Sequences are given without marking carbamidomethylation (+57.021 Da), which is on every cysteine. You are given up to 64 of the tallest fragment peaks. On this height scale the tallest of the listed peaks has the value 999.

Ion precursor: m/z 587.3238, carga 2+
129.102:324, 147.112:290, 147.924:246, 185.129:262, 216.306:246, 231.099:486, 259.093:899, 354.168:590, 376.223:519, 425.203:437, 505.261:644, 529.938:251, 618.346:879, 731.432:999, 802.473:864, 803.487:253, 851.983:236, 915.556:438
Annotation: y1 +K (147.112) | y4 +ASA (376.223) | y5 +E (505.261) | y6 +L (618.346) | y7 +L (731.432) | y8 +A (802.473) | y9 +L (915.556) | b2 +EE (259.093) | y1-H2O (129.102) | b3-H2O (354.168) | b4-H2O (425.203) | a2 (231.099) | int. LA (185.129)
Matches:
1) EELALLEASAK 99%
Chemical formula: C51H88N12O19
Error: +3.6 ppm
Cleavages seen: 7 of 10
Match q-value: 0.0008
Neutral mass: 1172.633 Da

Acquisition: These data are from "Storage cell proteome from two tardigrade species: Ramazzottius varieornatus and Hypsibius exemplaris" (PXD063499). The study's record names Ramazzottius varieornatus and Hypsibius exemplaris. Sample details: material: storage cells; treatment: starved 48 h. The proteins had been digested by trypsin. Fragment spectra were generated by HCD and measured on Orbitrap Exploris 480.